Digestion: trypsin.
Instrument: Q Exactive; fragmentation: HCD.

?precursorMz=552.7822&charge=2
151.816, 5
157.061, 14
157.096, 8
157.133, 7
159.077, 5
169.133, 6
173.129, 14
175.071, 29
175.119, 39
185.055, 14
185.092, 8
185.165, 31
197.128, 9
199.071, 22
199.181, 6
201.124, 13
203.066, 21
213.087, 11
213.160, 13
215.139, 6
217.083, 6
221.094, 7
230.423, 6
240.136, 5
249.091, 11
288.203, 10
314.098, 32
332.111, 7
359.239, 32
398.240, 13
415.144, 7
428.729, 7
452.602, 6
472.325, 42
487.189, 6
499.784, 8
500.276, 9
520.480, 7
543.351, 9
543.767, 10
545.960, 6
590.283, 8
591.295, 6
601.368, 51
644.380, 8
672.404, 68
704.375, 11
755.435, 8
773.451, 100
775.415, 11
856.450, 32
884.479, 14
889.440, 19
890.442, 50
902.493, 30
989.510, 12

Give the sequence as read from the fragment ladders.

Neutral precursor mass: 1103.550 Da, from m/z 552.7822 at charge 2+.

y fragments, read from the C-terminus, starting with one water and one proton (19.018):
y1 175.119: +156.101 = R
y2 288.203: +113.084 = L/I
y3 359.239: +71.036 = A
y4 472.325: +113.086 = L/I
y5 601.368: +129.043 = E
y6 672.404: +71.036 = A
y7 773.451: +101.047 = T
y8 902.493: +129.042 = E
From the final y ion to the whole peptide (MH+): 202.06 = a gap that may be A + M, or D + S (this step gives no order)

Start at 1.007 (a proton) and follow the b series from the N-terminus:
b2 203.066: +202.059 = a gap that may be A + M, or D + S (this step gives no order)
b3 332.111: +129.045 = E

Combined: [gap 202.059]ETAELALR. These steps give only the mass of each gap. L is written for L/I.

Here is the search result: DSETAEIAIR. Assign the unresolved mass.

202.059 = DS (calculated 202.059)
The whole peptide comes to 1103.546 Da, against 1103.550 measured.

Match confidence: 99%
What each peak is:
175.071  a2+
175.119  y1+
185.055  b2-H2O+
199.071  SE-H2O internal
203.066  b2+
217.083  SE internal
288.203  y2+
314.098  b3-H2O+
332.111  b3+
359.239  y3+
415.144  b4-H2O+
472.325  y4+
601.368  y5+
672.404  y6+
755.435  y7-H2O+
773.451  y7+
884.479  y8-H2O+
902.493  y8+